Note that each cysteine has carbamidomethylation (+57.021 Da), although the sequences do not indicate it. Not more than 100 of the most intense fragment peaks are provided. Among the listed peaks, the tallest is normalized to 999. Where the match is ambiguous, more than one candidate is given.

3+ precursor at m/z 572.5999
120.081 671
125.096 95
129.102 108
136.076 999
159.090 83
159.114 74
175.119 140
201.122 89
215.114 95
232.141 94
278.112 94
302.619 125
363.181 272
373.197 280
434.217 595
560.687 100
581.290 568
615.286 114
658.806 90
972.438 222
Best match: YNLHSLDEYFAMGR - firm, 99%
PTMs: none
Mass error: +0.3 ppm
Cleavages seen: 8 of 13
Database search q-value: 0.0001
What each peak is: 175.119: y1, 232.141: y2, 363.181: y3, 434.217: y4, 581.290: y5, 278.112: b2, 615.286: b5, 972.438: b8, 215.114: y2-NH3, 201.122: internal-SL, 120.081: F immonium, 136.076: Y immonium

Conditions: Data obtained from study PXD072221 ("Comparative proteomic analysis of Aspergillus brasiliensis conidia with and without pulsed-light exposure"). The sample is from Aspergillus brasiliensis CBS 101740. Recorded for this sample: strain: CBS 101740; material: conidia; treatment: pulsed light; dose: 1.24 J/cm2. Proteolytic enzyme: trypsin. Instrument: Q Exactive HF.